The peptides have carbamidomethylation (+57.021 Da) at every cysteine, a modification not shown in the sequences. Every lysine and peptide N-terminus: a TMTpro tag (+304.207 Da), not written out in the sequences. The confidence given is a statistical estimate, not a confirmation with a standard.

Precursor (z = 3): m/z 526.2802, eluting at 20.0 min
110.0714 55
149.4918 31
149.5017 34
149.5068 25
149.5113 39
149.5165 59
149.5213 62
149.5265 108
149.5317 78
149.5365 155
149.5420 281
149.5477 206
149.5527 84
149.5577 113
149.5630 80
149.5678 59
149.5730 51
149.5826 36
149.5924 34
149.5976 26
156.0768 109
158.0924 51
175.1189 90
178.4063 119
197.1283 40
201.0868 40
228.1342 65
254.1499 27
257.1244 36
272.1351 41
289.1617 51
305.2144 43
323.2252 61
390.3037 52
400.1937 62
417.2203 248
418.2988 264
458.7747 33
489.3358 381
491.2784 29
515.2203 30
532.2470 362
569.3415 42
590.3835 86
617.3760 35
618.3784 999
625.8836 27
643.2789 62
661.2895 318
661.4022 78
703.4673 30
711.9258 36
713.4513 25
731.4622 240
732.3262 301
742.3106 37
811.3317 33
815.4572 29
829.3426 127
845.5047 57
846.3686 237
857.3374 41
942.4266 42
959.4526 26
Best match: LAELNAEDQNR - almost certain
Modified residues: only the fixed ones
Monoisotopic mass: 1575.8177 Da
Explained intensity: 64%
Cleavages seen: 10 of 10
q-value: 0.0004
From protein: Cyclin-dependent kinase inhibitor 1C (CDKN1C, P49918)
Position in protein: 50-60
Precursor neutral mass: 1575.819 Da
Residues the ladder does not order: none
Annotated peaks: 618.3784 is b3, 489.3358 is b2, 532.2470 is y4, 661.2895 is y5, 732.3262 is y6, 418.2988 is b1, 417.2203 is y3, 731.4622 is b4, 846.3686 is y7, 829.3426 is y7-NH3, 175.1189 is y1, 590.3835 is a3, 228.1342 is int(LN), 643.2789 is y5-H2O, 400.1937 is y3-NH3, 845.5047 is b5, 390.3037 is a1, 289.1617 is y2, 158.0924 is y1-NH3, 305.2144 is cleaved tag, 942.4266 is y8-NH3, 272.1351 is y2-NH3, 201.0868 is int(AE), 515.2203 is y4-NH3, 703.4673 is a4, 959.4526 is y8, 713.4513 is b4-H2O

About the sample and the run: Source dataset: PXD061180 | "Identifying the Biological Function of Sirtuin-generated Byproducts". organism=Homo sapiens. HCT116 NP-40 lysates treated 30 min with 1 mM metabolite or water, heated 48-58 °C, soluble fraction pooled, SP3 trypsin/LysC digestion, TMTpro labelling, basic RP fractionation (12 fractions), nanoLC-MS/MS on Orbitrap Fusion Lumos, HCD MS2. Sample conditions: strain: HCT116; material: cell lysate; extract: soluble fraction after 48-58 °C heat gradient; multiplexed treatments: water control, O-acetyl-ADP-ribose, ADP-ribose, nicotinamide, NAD, AMP (1 mM each). Proteolysis was carried out with trypsin. Fragmentation was carried out by HCD, with Orbitrap Fusion Lumos as the instrument.